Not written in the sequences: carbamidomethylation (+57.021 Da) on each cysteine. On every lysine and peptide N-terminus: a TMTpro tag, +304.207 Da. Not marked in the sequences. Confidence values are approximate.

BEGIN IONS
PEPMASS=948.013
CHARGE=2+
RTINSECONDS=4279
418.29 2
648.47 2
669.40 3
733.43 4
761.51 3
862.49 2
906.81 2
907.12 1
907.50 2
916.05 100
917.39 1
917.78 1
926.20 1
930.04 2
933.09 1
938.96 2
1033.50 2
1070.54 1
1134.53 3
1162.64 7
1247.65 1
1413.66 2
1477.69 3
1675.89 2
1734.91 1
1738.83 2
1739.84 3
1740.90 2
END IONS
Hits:
1. LTEITGQDGM[Oxidation]VLAAR | 0.90
Explained intensity: 14%
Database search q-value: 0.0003
Source protein: Ferredoxin reductase (KY5_2526c, A0A291Q7Y9)
Protein positions: 216-230
Protein's organism: Streptomyces formicae
Order not shown by the fragments: T2-E3, G6-D8, G9-R15
Marked peaks:
b1	418.29
b3	648.47
b4	761.51
b5	862.49
y11	1134.53
b8	1162.64
y14	1477.69

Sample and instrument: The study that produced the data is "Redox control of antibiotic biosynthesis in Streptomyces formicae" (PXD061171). The sample analysed here came from Streptomyces formicae. Recorded for this sample: material: whole-cell biomass; medium: SFM agar; time: 5 days growth. The enzyme used for digestion was trypsin. Spectra were recorded on Orbitrap Eclipse using CID fragmentation. Fragments were measured at unit resolution, so match them within 0.5 m/z.